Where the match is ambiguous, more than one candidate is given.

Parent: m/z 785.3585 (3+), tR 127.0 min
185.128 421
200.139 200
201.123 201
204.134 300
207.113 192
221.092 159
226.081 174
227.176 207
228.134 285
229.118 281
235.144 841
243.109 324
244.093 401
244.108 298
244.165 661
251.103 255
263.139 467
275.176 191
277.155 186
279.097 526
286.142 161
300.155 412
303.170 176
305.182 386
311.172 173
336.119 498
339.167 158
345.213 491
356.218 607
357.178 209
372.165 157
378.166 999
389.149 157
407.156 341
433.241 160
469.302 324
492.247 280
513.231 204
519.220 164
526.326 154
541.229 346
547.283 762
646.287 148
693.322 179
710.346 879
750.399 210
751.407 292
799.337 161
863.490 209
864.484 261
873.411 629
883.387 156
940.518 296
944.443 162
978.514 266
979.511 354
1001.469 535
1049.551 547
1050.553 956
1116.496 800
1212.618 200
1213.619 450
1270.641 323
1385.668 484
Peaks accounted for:
204.134  y2 +GK
305.182  y3 +T
433.241  y4 +Q
547.283  y5 +N
710.346  y6 +Y
873.411  y7 +Y
944.443  y8 +A
1001.469  y9 +G
1116.496  y10 +D
263.139  b2 +VY
378.166  b3 +D
541.229  b4 +Y
693.322  y6-NH3
235.144  a2
513.231  a4
244.093  DGA internal
286.142  IDG internal
372.165  GWQ internal
407.156  DGAY internal
Possible sequences:
* VYDYVGWQNIDGAYYNQTGK (confident, 99%)
Formula: C108H148N26O34
Precursor error: -4.9 ppm
Bonds covered: 12 of 19
Protein: Peptide ABC transporter, periplasmic peptide-binding protein (CT1632, Q8KBZ8)
Residues: 274-293
Protein's organism: Chlorobaculum tepidum
Stretches of unproven order: V1-Y2, V5-I10, G19-K20
Probably mixed in: ALDGYADLYLETPK (2+), giving b2 185.128, y2 244.165, b3 300.155, y3 345.213, b4 357.178, y6 750.399, y7 863.490, y8 978.514, y9 1049.551, y10 1212.618

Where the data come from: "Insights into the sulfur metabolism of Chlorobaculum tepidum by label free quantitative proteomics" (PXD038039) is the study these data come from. The specimen is from Chlorobaculum tepidum TLS. Conditions of this sample: material: whole cell lysate; time: 40 hours post incubation. The proteins underwent trypsin digestion. Ions fragmented via HCD.